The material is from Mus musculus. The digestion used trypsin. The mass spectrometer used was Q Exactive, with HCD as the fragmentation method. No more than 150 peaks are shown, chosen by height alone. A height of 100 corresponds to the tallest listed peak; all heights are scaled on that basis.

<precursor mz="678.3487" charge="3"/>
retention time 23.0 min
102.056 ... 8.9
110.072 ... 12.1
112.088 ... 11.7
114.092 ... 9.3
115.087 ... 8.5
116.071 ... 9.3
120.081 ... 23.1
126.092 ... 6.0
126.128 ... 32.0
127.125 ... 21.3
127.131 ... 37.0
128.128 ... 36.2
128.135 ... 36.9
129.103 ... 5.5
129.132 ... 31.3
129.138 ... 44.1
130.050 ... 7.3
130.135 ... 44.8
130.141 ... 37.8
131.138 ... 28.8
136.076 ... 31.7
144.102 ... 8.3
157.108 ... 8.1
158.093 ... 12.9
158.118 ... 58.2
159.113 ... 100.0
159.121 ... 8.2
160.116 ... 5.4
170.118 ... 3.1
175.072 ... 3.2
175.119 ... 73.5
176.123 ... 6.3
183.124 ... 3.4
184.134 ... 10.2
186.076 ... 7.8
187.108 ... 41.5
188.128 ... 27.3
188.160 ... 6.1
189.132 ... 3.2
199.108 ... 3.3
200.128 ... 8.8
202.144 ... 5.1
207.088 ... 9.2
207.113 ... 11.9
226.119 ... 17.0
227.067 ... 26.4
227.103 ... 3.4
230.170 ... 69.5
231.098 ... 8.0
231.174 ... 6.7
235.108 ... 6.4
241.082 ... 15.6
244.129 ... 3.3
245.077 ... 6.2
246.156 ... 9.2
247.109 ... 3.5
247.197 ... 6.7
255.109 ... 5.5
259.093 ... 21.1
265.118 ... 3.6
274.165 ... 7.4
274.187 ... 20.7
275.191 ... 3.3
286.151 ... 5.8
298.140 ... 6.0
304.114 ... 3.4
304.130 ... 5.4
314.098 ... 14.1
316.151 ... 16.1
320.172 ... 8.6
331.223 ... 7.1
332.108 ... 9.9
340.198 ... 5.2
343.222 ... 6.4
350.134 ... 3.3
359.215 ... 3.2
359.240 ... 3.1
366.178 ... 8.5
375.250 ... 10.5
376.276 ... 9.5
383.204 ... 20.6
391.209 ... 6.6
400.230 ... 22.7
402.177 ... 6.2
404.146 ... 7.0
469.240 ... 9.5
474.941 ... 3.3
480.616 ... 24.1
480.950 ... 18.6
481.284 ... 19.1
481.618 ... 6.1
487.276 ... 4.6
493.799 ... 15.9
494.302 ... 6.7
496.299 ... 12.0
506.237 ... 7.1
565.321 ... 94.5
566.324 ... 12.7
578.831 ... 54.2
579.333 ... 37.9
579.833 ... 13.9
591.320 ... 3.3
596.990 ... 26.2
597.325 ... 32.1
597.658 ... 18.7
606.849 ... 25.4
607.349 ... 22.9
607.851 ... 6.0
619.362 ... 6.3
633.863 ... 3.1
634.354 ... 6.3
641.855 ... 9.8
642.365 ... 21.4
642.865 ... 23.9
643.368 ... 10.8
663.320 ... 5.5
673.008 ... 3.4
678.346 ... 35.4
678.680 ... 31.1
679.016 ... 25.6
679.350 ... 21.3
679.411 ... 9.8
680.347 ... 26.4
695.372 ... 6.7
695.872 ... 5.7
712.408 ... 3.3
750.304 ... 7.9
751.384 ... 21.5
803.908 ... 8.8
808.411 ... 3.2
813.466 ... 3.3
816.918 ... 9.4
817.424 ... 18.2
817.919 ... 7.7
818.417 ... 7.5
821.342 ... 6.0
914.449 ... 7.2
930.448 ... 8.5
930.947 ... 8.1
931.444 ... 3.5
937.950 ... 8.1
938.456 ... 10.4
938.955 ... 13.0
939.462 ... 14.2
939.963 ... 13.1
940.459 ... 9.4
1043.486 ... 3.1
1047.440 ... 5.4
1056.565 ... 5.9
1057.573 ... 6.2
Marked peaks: 102.056 a1, 112.088 imm R-NH3, 120.081 imm F, 126.128 tag reporter, 127.125 tag reporter, 127.131 tag reporter, 128.128 tag reporter, 128.135 tag reporter, 129.132 tag reporter, 129.138 tag reporter, 130.135 tag reporter, 130.141 tag reporter, 131.138 tag reporter, 157.108 y1-H2O, 158.093 y1-NH3, 175.119 y1, 176.123 y1 isotope, 227.067 b2-H2O, 230.170 intact tag, 231.174 intact tag isotope, 245.077 b2, 286.151 y2-NH3, 298.140 int. APE, 304.114 a3, 314.098 b3-H2O, 332.108 b3, 350.134 int. DSF, 383.204 y3-NH3, 400.230 y3, 493.799 y6²⁺, 494.302 y6²⁺ isotope, 506.237 int. SFDR, 596.990 y13³⁺, 597.325 y13³⁺ isotope, 597.658 y13³⁺ 2nd isotope, 606.849 y8²⁺, 607.349 y8²⁺ isotope, 607.851 y8²⁺ 2nd isotope, 642.365 y9²⁺, 642.865 y9²⁺ isotope, 643.368 y9²⁺ 2nd isotope, 678.346 p³⁺, 678.680 p³⁺ isotope, 679.016 p³⁺ 2nd isotope, 679.350 p³⁺ 3rd isotope, 750.304 b6, 813.466 int. PEQTK(tmt), 821.342 b7, 1047.440 b9
Best match: (ac)-SDSFDRAPEQTK(tmt)PQR
Assignment confidence: confident
Modifications: acetylation on the N-terminus and a TMT 6/10/11-plex tag on K12
Elemental formula: C83[13C]4H138N25[15N]O30
Calculated monoisotopic mass: 2032.0177 Da
Error: +3.2 ppm
Explained intensity: 46%
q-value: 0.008
Protein match: Polyadenylate-binding protein-interacting protein 1 (Paip1, Q8VE62)
Observed mass: 2032.024 Da